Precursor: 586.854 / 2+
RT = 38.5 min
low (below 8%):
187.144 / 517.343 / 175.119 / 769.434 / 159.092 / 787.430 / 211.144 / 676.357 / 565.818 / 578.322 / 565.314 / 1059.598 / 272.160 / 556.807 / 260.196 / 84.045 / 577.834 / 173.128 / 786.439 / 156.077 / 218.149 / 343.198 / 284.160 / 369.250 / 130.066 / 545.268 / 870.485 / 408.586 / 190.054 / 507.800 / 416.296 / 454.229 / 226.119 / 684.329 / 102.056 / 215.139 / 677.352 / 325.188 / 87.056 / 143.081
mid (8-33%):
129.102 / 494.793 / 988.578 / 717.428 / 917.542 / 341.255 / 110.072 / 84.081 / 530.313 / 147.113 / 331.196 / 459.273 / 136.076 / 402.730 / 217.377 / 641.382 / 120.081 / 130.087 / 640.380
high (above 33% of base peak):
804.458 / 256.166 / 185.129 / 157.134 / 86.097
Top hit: LAAISEATRLK (confidence 99%)
Molecular formula: C51H93N15O16 | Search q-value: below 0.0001 | Protein match: Plectin (Plec, Q9QXS1)
Labelled peaks: E-18 immonium at 84.045, K-17 immonium at 84.081, L/I immonium at 86.097, E immonium at 102.056, y(1)-18 at 129.102, y(1)-17 at 130.087, int. AA at 143.081, y(1) at 147.113, a(2) at 157.134, b(2) at 185.129, b(3) at 256.166, y(2) at 260.196, int. AIS at 272.160, a(4) at 341.255, int. AAIS at 343.198, b(4) at 369.250, y(7)^2+ at 402.730, y(3) at 416.296, y(8)^2+ at 459.273, y(9)^2+ at 494.793, y(4) at 517.343, y(10)^2+ at 530.313, y(6) at 717.428, y(7)-18 at 786.439, y(7)-17 at 787.430, y(7) at 804.458, y(8) at 917.542, y(9) at 988.578

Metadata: The material is from Mus musculus. Sample details: strain: NRAS-mutated mouse melanoma cells; material: cultured melanoma cells; medium: HAM F-12 with 10% fetal bovine serum; extract: anti-ARAF immunoprecipitation, on-bead tryptic digest. Digestion was done with trypsin. The spectra come from Q Exactive HF-X, and fragmentation was by HCD.